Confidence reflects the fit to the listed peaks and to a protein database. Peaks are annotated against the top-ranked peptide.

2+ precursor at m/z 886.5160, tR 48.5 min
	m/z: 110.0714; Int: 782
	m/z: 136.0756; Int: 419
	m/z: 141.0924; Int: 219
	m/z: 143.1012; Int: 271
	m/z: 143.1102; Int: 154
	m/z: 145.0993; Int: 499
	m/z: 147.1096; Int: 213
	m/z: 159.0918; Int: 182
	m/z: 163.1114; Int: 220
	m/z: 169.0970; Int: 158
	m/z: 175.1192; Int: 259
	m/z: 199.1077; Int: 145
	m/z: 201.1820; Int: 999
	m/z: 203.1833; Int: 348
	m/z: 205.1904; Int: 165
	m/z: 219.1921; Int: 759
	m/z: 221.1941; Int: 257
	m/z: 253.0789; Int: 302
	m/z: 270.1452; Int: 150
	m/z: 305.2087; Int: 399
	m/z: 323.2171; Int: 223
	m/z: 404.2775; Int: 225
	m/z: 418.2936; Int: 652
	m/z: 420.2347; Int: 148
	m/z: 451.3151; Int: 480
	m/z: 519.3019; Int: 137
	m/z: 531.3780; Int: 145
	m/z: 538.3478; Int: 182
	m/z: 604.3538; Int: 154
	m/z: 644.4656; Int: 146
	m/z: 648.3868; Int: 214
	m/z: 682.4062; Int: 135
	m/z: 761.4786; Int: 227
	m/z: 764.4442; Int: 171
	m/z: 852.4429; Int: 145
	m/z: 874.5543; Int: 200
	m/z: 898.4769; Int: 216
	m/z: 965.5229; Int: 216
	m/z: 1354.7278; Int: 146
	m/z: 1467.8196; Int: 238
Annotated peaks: {"y1+": 451.3151, "y4+": 682.4062, "y6+": 898.4769, "y10+": 1354.7278, "b1+": 418.2936, "b3+": 648.3868, "b4+": 761.4786, "b5+": 874.5543}
Possible peptides: {"[+304.2054]-LTELISESSGK[+304.2054]": 0.98}
Elemental formula: C63[13C]14H134N18[15N]2O26
Theoretical neutral mass: 1771.0189 Da
Intensity explained: 20%
Peptide ends: one end was not made by the enzyme

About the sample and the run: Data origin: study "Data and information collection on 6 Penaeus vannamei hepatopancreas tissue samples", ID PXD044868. The specimen is from Penaeus vannamei. Recorded for this sample: material: hepatopancreas; treatment: white spot syndrome virus infection; time: 12 h post infection. The protease here was trypsin. The instrument used was Q Exactive HF.